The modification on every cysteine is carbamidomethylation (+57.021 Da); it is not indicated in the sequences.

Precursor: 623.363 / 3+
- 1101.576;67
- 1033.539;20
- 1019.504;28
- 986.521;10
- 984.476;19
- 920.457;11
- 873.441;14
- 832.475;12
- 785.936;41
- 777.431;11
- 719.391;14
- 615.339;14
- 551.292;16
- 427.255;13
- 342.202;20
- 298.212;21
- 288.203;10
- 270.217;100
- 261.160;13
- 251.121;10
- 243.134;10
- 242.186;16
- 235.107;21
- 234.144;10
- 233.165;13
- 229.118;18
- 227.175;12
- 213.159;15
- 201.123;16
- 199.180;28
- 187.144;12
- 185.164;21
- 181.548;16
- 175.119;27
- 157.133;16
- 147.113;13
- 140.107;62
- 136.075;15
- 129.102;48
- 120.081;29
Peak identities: 147.113: y1 +K, 234.144: y2 +S, 719.391: y7, 832.475: y8 +L, 1101.576: y11 +PGD, 551.292: y11²⁺, 615.339: y12²⁺ +K, 785.936: y15²⁺ +EVI, 298.212: b2 +K[Propionyl]I, 427.255: b3 +E, 129.102: y1-H2O, 986.521: y10-H2O, 157.133: a1, 270.217: a2, 185.164: int. VI-CO, 201.123: int. EV-CO, 213.159: int. VI, 229.118: int. EV, 242.186: int. IK, 243.134: int. IE, 342.202: int. IEV
Peptide candidates: {"K[Propionyl]IEVIKPGDLGVDLTSK": "90%"}
Modified residues: propionylation on K1
Chemical formula: C84H146N20O27
Calculated monoisotopic mass: 1867.0666 Da
Intensity explained: 58%
Protein match: Electron transfer flavoprotein subunit beta (ETFB, P38117)
Protein positions: 205-221
Species: Homo sapiens
Order taken from the database: K1-I2, V4-I5, P7-D9, G11-T15

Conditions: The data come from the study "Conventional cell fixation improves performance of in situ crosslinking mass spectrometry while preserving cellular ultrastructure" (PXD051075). The study covers Escherichia coli and Homo sapiens. Peptides were generated by digestion with trypsin. Precursors were fragmented using HCD; instrument: Orbitrap Eclipse.